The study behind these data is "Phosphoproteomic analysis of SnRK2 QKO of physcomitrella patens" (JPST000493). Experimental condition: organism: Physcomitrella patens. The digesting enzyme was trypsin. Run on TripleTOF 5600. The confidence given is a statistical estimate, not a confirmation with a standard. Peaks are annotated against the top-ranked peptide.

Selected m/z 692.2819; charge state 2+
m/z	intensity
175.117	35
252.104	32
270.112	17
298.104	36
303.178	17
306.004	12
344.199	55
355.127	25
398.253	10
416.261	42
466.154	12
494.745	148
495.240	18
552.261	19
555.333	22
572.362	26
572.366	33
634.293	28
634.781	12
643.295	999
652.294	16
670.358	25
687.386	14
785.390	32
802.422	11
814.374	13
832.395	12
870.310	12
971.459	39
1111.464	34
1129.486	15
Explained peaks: 175.117 -> y1 +R, 303.178 -> y2 +Q, 416.261 -> y3 +I, 572.362 -> y4 +R, 687.386 -> y5 +D, 344.199 -> y5^2, 802.422 -> y6 +D, 494.745 -> y8^2 +GE, 552.261 -> y9^2 +D, 398.253 -> y3-H2O, 555.333 -> y4-NH3, 670.358 -> y5-NH3, 785.390 -> y6-NH3, 971.459 -> y8-NH3, 298.104 -> b3-H3PO4, 355.127 -> b4-H3PO4, 1111.464 -> b10-H3PO4, 643.295 -> prec-H3PO4^2
Top hit: [+42.0106]-AS[+79.9663]DGEDDRIQR
Reliability: confident
Modifications: acetylation on the N-terminus and phosphorylation on S2
Molecular formula: C50H83N18O26P
Theoretical neutral mass: 1382.5464 Da
Error: +2.1 ppm
Explained intensity: 87%
Bond coverage: 8 of 10
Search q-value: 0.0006
Measured neutral mass: 1382.549 Da
Residues whose order the peaks leave open: A1-S2, G4-E5